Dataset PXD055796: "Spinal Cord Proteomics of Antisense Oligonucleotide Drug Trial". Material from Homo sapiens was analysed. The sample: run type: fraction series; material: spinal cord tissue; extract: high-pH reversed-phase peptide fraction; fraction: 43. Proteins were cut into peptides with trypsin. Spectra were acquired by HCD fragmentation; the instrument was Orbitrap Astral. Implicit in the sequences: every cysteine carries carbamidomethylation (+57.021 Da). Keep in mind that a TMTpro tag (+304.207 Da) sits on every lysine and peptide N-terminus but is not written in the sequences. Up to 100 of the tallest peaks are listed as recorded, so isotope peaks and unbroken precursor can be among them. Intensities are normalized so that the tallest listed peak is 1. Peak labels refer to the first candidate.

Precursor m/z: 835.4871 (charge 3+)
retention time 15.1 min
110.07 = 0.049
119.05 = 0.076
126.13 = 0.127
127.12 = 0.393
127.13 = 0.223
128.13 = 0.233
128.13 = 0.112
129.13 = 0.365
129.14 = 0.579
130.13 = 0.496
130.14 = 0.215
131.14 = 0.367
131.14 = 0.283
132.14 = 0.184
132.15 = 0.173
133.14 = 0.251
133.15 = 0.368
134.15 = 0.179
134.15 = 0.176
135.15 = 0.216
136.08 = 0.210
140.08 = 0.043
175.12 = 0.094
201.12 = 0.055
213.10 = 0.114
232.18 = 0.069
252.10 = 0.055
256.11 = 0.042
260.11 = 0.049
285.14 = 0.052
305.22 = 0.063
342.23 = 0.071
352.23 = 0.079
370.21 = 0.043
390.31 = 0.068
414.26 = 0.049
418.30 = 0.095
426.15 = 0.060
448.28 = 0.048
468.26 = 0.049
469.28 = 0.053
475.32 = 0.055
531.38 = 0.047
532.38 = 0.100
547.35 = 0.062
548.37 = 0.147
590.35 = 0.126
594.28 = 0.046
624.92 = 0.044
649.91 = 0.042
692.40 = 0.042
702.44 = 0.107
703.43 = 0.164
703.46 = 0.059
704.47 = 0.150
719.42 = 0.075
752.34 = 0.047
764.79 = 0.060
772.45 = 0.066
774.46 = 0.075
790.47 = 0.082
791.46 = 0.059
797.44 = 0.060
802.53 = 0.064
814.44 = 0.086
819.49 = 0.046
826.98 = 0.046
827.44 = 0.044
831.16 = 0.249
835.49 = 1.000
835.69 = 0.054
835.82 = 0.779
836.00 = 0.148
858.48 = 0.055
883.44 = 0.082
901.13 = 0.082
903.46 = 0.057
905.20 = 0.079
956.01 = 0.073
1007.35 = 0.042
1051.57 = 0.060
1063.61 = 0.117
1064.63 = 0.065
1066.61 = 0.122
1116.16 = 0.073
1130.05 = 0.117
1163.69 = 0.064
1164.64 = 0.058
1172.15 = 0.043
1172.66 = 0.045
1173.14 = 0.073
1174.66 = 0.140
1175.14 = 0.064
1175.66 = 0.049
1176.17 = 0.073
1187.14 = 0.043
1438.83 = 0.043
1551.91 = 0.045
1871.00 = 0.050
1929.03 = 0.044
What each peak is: 548.37 = y(2), 704.47 = y(3), 819.49 = y(4), 1063.61 = y(6), 1438.83 = y(9), 1551.91 = y(10), 418.30 = b(1), 475.32 = b(2), 590.35 = b(3), 703.43 = b(4), 790.47 = b(5), 1066.61 = b(7), 772.45 = b(5)-H2O, 390.31 = a(1), 835.49 = parent 3+, 136.08 = imm Y, 126.13 = reporter, 127.12 = reporter, 127.13 = reporter, 128.13 = reporter, 128.13 = reporter, 129.13 = reporter, 129.14 = reporter, 130.13 = reporter, 130.14 = reporter, 131.14 = reporter, 131.14 = reporter, 132.14 = reporter, 132.15 = reporter, 133.14 = reporter, 133.15 = reporter, 134.15 = reporter, 134.15 = reporter, 135.15 = reporter, 835.82 = parent 3+ isotope
Best hit: LGDLSYLIYVFPDRPK 0.99
Modified residues: only the fixed ones; Calculated mass: 2503.4336 Da; Error: +2.4 ppm; Intensity explained: 65%; Backbone bonds with an ion: 11 of 15; Source protein: Signal transducer and activator of transcription 5A (STAT5A, P42229); Location: 660-675; Observed mass: 2503.439 Da; Order not fixed by the main ion series: I8-V10, F11-P12, P15-K16